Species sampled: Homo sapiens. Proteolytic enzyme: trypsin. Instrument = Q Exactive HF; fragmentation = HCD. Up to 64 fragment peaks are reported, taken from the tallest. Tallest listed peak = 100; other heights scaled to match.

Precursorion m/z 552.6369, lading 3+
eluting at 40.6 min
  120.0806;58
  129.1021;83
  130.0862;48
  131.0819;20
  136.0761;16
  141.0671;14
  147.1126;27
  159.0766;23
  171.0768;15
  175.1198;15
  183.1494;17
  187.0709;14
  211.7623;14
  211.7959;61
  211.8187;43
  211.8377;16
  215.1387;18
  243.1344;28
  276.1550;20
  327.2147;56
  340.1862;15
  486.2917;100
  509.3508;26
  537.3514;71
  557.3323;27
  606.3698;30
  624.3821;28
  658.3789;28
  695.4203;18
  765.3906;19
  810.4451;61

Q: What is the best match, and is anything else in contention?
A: RLGPISADSTTAPLEK (99%)

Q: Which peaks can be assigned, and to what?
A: 129.1021 (y1-H2O); 130.0862 (y1-NH3); 131.0819 (int SA-CO); 141.0671 (int SA-H2O); 147.1126 (y1); 159.0766 (int SA); 187.0709 (int AD); 215.1387 (int LE-CO); 243.1344 (int LE); 276.1550 (y2); 327.2147 (b3); 340.1862 (int PLE); 486.2917 (y4); 537.3514 (b5); 557.3323 (y5); 606.3698 (b6-H2O); 624.3821 (b6); 658.3789 (y6); 695.4203 (b7); 810.4451 (b8)

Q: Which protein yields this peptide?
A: Tenascin-X (TNXB, P22105), residues 3431 to 3446.

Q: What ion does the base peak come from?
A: The peak at m/z 486.2917 is assigned to y4, which represents the last 4 residues (PLEK), charge 1+.

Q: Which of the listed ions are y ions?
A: y1, y2, y4, y5 and y6.

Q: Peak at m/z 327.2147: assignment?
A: The ion observed at m/z 327.2147 is b3. It represents the first 3 residues (RLG), charge 1+.